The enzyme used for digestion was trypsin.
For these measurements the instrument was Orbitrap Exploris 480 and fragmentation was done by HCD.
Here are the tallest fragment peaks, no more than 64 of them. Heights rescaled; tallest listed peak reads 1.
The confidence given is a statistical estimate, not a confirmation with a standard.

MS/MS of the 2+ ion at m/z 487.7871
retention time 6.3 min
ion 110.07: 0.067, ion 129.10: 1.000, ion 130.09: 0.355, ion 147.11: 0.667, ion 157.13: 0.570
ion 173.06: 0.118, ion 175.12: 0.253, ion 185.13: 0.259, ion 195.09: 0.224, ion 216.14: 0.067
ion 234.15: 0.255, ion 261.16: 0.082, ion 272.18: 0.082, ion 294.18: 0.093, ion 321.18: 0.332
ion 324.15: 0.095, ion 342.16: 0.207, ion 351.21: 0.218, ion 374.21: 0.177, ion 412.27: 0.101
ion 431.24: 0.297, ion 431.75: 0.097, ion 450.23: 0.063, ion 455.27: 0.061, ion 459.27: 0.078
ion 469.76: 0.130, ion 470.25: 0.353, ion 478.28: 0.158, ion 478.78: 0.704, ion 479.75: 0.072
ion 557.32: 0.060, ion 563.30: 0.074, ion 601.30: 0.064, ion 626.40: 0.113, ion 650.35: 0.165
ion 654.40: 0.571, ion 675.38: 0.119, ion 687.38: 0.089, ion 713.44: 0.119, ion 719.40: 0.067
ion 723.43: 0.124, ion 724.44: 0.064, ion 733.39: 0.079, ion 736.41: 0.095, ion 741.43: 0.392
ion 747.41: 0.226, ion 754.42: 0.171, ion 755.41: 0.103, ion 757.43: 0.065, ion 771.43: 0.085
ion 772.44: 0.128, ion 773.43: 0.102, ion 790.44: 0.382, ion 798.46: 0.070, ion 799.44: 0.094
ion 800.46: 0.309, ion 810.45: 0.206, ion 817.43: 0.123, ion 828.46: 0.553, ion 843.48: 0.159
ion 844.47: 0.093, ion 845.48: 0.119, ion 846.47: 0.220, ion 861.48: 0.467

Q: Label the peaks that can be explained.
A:
mz,ion
147.11,y1
234.15,y2
321.18,y3
450.23,y4
563.30,y5
719.40,y6
790.44,y7
861.48,y8
431.24,y8^2
185.13,b2
412.27,b4
654.40,b6
741.43,b7
828.46,b8
129.10,y1-H2O
130.09,y1-NH3
216.14,y2-H2O
351.21,y6-H2O^2
772.44,y7-H2O
773.43,y7-NH3
843.48,y8-H2O
844.47,y8-NH3
723.43,b7-H2O
810.45,b8-H2O
157.13,a2
626.40,a6
713.44,a7
800.46,a8
478.78,precursor-H2O^2

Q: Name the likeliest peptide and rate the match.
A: LAARLESSK
Match confidence: secure, 99%
Lower-ranked matches: -

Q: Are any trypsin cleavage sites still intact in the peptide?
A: The missed-cleavage count is 1, with no cut after R4.

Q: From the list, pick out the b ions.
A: b2, b4, b6, b7 and b8.

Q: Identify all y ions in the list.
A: y1, y2, y3, y4, y5, y6, y7 and y8.

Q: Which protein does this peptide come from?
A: Phosphoribosylamine--glycine ligase (purD, A0A8S0WN31), residues 95 to 103.